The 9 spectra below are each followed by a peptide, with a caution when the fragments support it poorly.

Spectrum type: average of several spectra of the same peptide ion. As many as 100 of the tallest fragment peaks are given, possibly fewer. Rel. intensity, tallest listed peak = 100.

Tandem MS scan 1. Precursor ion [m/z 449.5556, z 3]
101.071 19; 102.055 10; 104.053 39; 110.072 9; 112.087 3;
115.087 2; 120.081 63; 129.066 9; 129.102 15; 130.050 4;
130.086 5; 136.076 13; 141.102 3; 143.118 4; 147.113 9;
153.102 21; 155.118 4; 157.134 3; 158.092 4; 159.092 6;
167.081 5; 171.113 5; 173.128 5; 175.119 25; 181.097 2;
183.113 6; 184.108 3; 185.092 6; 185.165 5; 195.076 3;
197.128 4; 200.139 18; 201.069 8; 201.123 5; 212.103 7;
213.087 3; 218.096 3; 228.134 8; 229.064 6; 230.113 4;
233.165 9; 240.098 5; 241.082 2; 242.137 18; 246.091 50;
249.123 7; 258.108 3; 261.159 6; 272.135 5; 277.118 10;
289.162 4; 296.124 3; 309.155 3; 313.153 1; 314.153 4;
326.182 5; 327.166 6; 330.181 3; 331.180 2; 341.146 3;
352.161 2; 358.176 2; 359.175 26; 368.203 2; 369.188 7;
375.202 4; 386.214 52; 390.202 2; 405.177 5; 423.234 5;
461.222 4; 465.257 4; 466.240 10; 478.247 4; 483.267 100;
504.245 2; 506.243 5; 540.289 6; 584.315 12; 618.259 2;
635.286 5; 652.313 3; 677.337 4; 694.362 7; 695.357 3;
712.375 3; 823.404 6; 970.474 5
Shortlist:
1) MNIFEQTPPNR - near certain, 99%
Bonds covered: 9 of 10
Assignments: 483.267: y4, 120.081: imm F, 386.214: y3, 246.091: b2, 104.053: imm M, 359.175: b3, 175.119: y1, 101.071: imm Q, 242.137: y4(2+), 200.139: internal NI-CO, 584.315: y5, 277.118: internal FE, 466.240: y4-NH3, 102.055: imm E, 233.165: internal IF-CO, 228.134: internal NI, 369.188: y3-NH3, 212.103: internal PN, 249.123: internal FE-CO, 694.362: y6-H2O, 229.064: b2-NH3, 261.159: internal IF, 327.166: internal QTP, 823.404: y7-H2O, 506.243: b4, 635.286: b5, 240.098: internal EQ-H2O, 272.135: y2-NH3, 970.474: y8-H2O, 405.177: internal FEQ, 375.202: internal NIF, 465.257: y4-H2O, 478.247: a4, 230.113: internal QT, 158.092: y1-NH3, 289.162: y2, 184.108: internal PN-CO, 258.108: internal EQ, 695.357: y6-H2O+i, 309.155: internal PPN, 712.375: y6, 218.096: a2, 112.087: imm R-NH3, 368.203: y3-H2O, 331.180: a3, 390.202: internal IFE, 504.245: internal NIFE, 618.259: b5-NH3

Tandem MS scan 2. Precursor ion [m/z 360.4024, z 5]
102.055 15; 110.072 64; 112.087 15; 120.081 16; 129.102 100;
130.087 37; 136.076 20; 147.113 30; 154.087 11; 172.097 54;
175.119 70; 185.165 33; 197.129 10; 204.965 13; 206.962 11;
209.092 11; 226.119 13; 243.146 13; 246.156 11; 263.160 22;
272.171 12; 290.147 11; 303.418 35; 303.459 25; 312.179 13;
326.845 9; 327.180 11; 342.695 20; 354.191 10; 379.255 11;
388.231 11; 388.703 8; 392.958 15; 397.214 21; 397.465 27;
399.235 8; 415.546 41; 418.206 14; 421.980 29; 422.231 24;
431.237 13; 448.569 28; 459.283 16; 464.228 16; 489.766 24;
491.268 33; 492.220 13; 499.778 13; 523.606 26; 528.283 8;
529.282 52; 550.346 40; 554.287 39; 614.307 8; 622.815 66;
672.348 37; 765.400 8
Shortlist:
1) LVNKVHEGRPHIQDR - near certain, 99%
Bonds covered: 10 of 14
Assignments: 175.119: y1, 622.815: y10(2+), 110.072: imm H, 529.282: y13(3+), 415.546: y10(3+), 554.287: y9(2+), 672.348: y11(2+), 185.165: a2, 491.268: y12(3+), 448.569: y11(3+), 489.766: y8(2+), 112.087: imm R-NH3, 102.055: imm E, 418.206: y3, 290.147: y2, 327.180: y8(3+)+i, 326.845: y8(3+), 614.307: y10-NH3(2+), 765.400: y6

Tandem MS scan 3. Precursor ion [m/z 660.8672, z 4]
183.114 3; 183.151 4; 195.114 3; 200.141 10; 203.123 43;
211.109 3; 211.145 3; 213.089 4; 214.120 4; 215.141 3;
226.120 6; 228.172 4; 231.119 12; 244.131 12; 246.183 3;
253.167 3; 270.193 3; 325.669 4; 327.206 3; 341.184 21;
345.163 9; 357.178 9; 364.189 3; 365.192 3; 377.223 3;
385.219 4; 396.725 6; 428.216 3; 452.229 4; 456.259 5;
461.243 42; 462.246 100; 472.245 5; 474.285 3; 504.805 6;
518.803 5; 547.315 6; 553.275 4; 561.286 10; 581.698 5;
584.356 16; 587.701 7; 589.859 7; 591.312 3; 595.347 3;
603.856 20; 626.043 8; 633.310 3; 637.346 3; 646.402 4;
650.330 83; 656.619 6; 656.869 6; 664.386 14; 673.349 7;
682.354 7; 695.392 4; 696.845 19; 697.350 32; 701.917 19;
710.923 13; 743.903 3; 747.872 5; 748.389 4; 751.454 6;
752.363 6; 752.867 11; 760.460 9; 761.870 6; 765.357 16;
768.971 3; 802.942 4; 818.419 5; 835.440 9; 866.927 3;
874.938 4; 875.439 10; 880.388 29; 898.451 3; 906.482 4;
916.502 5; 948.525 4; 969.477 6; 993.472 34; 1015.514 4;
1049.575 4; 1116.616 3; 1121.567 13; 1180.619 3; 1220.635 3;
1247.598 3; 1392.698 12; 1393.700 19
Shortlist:
1) LRDAKPQGGIGLLTVKLDDPTGYGR - near certain, 99%
Bonds covered: 16 of 24
Assignments: 650.330: y6, 993.472: y9, 880.388: y8, 603.856: b12(2+), 701.917: b14-H2O(2+), 765.357: y7, 584.356: b5, 664.386: b19(3+), 1121.567: y10, 710.923: b14(2+), 200.141: internal AK, 561.286: y10(2+), 760.460: b15(2+), 626.043: b18(3+), 587.701: b17(3+), 547.315: b11(2+), 751.454: b15-H2O(2+), 396.725: b7-NH3(2+), 656.619: parent-NH3(4+), 226.120: internal PQ, 656.869: parent-NH3(4+)+i, 916.502: y18(2+), 518.803: b10(2+), 472.245: internal KLDD, 456.259: b4, 553.275: y5, 228.172: internal VK, 213.089: internal DP, 385.219: b3, 802.942: y15(2+), 452.229: y4, 906.482: b9-NH3, 325.669: y6(2+), 595.347: b12-NH3(2+), 1220.635: y11, 253.167: b2-NH3, 215.141: internal LT, 474.285: b14(3+), 270.193: b2

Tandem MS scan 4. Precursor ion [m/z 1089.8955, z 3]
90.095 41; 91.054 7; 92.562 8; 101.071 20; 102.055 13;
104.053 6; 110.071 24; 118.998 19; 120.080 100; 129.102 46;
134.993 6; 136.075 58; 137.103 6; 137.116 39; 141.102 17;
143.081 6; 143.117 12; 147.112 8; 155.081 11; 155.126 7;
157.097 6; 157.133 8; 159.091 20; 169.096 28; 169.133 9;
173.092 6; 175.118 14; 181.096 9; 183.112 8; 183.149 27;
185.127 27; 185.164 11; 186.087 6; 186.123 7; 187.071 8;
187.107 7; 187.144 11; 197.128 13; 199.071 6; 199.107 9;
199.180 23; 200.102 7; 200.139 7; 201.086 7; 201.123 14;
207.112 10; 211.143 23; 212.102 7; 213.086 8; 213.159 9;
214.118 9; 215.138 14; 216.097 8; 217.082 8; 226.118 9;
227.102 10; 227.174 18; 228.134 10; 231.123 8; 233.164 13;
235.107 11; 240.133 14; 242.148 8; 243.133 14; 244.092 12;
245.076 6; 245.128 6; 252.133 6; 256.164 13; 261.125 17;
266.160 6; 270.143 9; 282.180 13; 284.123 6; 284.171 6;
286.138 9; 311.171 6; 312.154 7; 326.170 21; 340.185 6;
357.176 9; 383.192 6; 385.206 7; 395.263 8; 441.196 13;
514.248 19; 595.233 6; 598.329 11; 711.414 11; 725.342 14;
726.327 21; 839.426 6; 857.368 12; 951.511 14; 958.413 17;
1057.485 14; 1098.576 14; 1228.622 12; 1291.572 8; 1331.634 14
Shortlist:
1) LPLDDNGILFIENVGNLVCPASFDLGEKHK - very likely, 90%
Bonds covered: 10 of 29
Assignments: 120.080: imm F, 129.102: y1-H2O, 183.149: a2, 110.071: imm H, 211.143: b2, 326.170: internal PLD, 951.511: b9, 1331.634: y12, 1098.576: b10, 725.342: b7, 441.196: internal PLDD, 102.055: imm E, 1228.622: y11, 598.329: y5, 711.414: y6, 357.176: internal IEN, 286.138: internal DLG, 147.112: y1, 266.160: y2-H2O, 284.171: y2

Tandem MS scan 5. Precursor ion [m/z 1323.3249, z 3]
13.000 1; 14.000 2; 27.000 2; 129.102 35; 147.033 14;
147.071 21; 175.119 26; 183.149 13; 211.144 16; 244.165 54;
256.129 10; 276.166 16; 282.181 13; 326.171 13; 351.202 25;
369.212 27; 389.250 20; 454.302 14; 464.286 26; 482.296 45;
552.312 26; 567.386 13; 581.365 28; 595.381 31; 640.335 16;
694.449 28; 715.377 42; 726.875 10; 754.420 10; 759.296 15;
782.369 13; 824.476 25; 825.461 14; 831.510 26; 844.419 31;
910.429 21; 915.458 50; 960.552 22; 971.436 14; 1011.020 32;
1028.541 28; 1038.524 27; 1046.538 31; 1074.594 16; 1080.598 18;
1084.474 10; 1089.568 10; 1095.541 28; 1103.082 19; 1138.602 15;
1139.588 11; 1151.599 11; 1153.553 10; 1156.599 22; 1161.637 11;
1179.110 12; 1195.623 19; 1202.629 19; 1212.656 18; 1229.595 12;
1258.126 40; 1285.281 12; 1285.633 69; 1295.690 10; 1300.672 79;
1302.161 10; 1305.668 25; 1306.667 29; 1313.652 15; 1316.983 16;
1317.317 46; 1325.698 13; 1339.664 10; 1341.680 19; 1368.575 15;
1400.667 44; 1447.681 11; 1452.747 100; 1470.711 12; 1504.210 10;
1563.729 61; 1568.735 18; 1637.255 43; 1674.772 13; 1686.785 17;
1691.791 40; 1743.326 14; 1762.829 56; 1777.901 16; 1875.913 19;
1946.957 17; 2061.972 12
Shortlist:
1) LPASILVHENSYQPLDKDALAQ(deam)YDEQLAEYYLTR - toss-up, 45%
2) LPASILVHEN(deam)SYQPLDKDALAQYDEQLAEYYLTR - toss-up, 40%
3) LPASILVHENSYQ(deam)PLDKDALAQYDEQLAEYYLTR - long shot, 10%
Localization is not certain.
Assignments for the leading candidate: 1452.747: b13, 1285.633: y10, 1563.729: y12, 915.458: y7, 1317.317: parent-H2O(3+), 482.296: b5, 1400.667: y11, 715.377: y5, 1011.020: b18(2+), 844.419: y6, 595.381: b6, 1046.538: b19(2+), 1306.667: b12-H2O, 581.365: internal PASILV, 1028.541: y8, 694.449: b7, 369.212: b4, 831.510: b8, 464.286: b5-H2O, 552.312: y4, 175.119: y1, 351.202: b4-H2O, 1156.599: y9, 960.552: b9, 389.250: y3, 1103.082: b20(2+), 276.166: y2, 1074.594: b10, 1777.901: b16, 211.144: b2, 640.335: internal PLDKDA, 1138.602: b21(2+), 454.302: a5, 567.386: a6, 326.171: internal PLD, 1674.772: y13-H2O, 183.149: a2, 282.181: b3, 782.369: y12(2+), 1470.711: b26(2+), 1229.595: y31(3+), 1447.681: y24(2+), 1153.553: y19(2+), 256.129: internal PAS, 726.875: b13(2+)

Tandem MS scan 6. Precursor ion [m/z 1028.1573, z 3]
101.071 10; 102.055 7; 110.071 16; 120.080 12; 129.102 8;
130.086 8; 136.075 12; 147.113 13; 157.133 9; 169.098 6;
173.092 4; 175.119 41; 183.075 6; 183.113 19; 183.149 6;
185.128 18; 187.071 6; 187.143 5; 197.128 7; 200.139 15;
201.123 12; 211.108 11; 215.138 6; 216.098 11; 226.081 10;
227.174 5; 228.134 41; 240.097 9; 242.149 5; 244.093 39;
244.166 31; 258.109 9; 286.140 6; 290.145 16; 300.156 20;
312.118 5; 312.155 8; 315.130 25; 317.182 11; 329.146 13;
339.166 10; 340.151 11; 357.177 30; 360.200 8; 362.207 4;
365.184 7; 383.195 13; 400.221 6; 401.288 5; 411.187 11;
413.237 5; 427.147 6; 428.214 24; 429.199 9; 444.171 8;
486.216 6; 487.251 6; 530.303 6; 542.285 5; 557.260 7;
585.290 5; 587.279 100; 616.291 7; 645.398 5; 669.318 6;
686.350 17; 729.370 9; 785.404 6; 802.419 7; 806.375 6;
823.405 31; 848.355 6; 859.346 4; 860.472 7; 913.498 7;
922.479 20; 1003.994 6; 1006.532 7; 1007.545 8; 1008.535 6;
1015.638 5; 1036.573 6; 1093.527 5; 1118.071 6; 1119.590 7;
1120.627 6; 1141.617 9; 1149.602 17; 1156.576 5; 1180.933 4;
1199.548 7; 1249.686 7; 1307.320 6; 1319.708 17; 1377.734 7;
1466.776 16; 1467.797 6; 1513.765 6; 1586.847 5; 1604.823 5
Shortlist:
1) LNEAEQ(deam)VLDM(ox)FGDHFGLNIVHVPAEDR - very likely, 85%
2) LNEAEQVLDM(ox)FGDHFGLN(deam)IVHVPAEDR - long shot, 5%
Localization is not certain.
Bonds covered: 14 of 26
Assignments for the leading candidate: 587.279: y5, 175.119: y1, 228.134: b2, 244.093: internal NE, 823.405: y7, 357.177: b3, 315.130: internal NEA, 428.214: b4, 922.479: y8, 1149.602: y10, 1319.708: y12, 686.350: y6, 290.145: y2, 110.071: imm H, 1466.776: y13, 200.139: a2, 120.080: imm F, 340.151: b3-NH3, 211.108: b2-NH3, 216.098: internal NE-CO, 411.187: b4-NH3, 339.166: b3-H2O, 226.081: internal NE-H2O, 429.199: internal AEQ(deam)V, 444.171: internal NEAE, 102.055: imm E, 557.260: b5, 802.419: y14(2+), 197.128: internal VP, 806.375: y7-NH3, 1467.797: y13+i, 669.318: y6-NH3, 400.221: a4, 169.098: internal PA

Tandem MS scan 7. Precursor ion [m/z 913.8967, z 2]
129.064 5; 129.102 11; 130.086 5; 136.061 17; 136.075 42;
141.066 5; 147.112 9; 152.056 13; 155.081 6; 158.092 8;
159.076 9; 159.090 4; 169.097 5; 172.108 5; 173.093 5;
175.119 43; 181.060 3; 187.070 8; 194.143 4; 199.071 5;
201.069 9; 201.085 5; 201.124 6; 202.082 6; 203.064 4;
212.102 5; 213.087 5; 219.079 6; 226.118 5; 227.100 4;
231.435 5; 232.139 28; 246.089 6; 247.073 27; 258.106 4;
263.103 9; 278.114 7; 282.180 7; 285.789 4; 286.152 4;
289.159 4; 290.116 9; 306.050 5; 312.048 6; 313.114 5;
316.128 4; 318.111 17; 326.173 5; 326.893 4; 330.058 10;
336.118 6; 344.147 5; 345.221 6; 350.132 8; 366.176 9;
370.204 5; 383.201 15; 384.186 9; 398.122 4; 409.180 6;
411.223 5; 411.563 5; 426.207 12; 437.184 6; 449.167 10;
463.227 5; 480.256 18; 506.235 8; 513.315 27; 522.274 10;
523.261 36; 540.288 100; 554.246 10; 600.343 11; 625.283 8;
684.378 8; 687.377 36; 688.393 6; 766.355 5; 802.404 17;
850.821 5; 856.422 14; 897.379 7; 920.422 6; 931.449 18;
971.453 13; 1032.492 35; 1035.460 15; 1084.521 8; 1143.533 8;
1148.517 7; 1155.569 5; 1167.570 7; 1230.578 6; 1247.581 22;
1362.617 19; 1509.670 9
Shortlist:
1) MN(deam)AFDSQTEDSSPAIGR - near certain, 99%
Bonds covered: 13 of 16
Assignments: 175.119: y1, 687.377: y7, 1032.492: y10, 232.139: y2, 247.073: b2, 513.315: y5, 1247.581: y12, 1362.617: y13, 931.449: y9, 318.111: b3, 802.404: y8, 600.343: y6, 449.167: internal N(deam)AFD, 290.116: a3, 1509.670: y14, 1143.533: y11-NH3, 350.132: internal FDS, 158.092: y1-NH3, 282.180: internal PAI, 345.221: y3, 219.079: a2

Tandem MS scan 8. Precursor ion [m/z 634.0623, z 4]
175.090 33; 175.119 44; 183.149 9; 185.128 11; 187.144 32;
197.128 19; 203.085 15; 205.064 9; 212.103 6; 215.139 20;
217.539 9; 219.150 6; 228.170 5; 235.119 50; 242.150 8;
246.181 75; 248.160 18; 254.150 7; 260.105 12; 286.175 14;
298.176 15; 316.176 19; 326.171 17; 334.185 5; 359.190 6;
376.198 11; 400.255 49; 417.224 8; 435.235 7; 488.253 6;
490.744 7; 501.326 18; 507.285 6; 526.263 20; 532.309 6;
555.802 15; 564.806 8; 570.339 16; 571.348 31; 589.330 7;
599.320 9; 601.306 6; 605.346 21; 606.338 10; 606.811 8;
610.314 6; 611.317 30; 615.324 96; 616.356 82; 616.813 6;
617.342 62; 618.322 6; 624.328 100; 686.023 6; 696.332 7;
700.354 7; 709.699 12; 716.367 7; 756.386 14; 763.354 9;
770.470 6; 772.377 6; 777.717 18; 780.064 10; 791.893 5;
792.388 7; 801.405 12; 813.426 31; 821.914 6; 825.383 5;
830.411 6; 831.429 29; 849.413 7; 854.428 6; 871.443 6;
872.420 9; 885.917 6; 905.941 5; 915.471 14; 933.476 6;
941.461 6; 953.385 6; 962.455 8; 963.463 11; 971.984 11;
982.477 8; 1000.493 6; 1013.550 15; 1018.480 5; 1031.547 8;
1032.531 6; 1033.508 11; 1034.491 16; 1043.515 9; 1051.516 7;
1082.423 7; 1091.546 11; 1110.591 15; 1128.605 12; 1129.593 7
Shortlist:
1) MAGM(ox)AIDGKDKGEAENEAKPIDVK - near certain, 98%
Bonds covered: 12 of 23
Assignments: 246.181: y2, 175.090: a2, 571.348: y5, 777.717: y22(3+), 326.171: internal PID, 1013.550: y9, 203.085: b2, 286.175: y5(2+), 801.405: y23(3+), 260.105: b3, 709.699: y20(3+), 963.463: y18-NH3(2+), 971.984: y18(2+), 763.354: b22(3+), 700.354: y13(2+), 601.306: y23(4+), 686.023: y19(3+), 770.470: y7, 821.914: y15(2+), 507.285: y9(2+), 228.170: y2-H2O

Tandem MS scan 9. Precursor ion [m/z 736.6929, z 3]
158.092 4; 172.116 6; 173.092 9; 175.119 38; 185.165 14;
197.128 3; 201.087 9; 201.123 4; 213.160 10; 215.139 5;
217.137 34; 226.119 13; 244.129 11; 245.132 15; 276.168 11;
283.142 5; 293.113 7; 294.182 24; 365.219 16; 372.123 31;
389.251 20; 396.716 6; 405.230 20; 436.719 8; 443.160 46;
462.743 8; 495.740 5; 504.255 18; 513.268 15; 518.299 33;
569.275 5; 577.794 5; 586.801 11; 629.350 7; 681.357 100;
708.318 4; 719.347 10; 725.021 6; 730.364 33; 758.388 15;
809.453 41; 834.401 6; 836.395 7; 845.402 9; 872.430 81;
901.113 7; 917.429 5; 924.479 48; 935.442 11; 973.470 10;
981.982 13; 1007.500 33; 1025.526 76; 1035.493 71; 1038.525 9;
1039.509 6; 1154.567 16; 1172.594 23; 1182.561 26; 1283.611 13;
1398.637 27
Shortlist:
1) MIIRDEN(deam)YFTDKYELTR - near certain, 99%
Bonds covered: 12 of 16
Assignments: 681.357: y5, 1025.526: y8, 924.479: y7, 809.453: y6, 175.119: y1, 217.137: a2, 518.299: y4, 1172.594: y9, 405.230: y6(2+), 389.251: y3, 513.268: y8(2+), 245.132: b2, 758.388: b6, 586.801: y9(2+), 244.129: internal DK, 276.168: y2, 973.470: y15-H2O(2+), 462.743: y7(2+), 293.113: internal YE, 629.350: b5, 396.716: y6-NH3(2+), 577.794: y9-H2O(2+), 215.139: internal LT, 158.092: y1-NH3, 197.128: internal LT-H2O

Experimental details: This sample is of Escherichia coli origin. The peptide ions were fragmented by HCD.